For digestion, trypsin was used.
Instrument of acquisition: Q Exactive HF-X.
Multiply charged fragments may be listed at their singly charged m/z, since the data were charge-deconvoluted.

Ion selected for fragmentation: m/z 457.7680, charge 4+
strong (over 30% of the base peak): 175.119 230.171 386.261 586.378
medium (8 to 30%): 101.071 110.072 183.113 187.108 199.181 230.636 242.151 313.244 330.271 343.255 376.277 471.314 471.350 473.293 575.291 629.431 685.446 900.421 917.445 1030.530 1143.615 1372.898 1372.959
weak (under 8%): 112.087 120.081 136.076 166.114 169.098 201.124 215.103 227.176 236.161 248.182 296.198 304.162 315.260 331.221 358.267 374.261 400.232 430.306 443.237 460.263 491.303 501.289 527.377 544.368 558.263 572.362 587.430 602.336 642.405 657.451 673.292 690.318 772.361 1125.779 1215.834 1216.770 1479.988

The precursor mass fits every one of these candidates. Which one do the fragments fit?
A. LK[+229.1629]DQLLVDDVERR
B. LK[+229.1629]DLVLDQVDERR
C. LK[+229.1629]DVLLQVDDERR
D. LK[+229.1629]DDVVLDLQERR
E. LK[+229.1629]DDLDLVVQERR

Select C (LK[+229.1629]DVLLQVDDERR). Looking at matched b and y ions, we get 7 for A, 10 for B, 13 for C, 7 for D and 7 for E.

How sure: 0.99
Identified fragments: y1 175.119 | y2 331.221 | y2 2+ 166.114 | y3 460.263 | y3 2+ 230.636 | y4 575.291 | y5 690.318 | y7 917.445 | y8 1030.530 | y9 1143.615 | b2 471.350 | b3 586.378 | b4 685.446 | y3-NH3 443.237 | y4-NH3 558.263 | y5-NH3 673.292 | y6-NH3 772.361 | y7-NH3 900.421 | b2-H2O 2+ 227.176 | a4 657.451 | internal K[+229.1629]DV 572.362 | immonium Q 101.071 | immonium R-NH3 112.087 | tag ion 230.171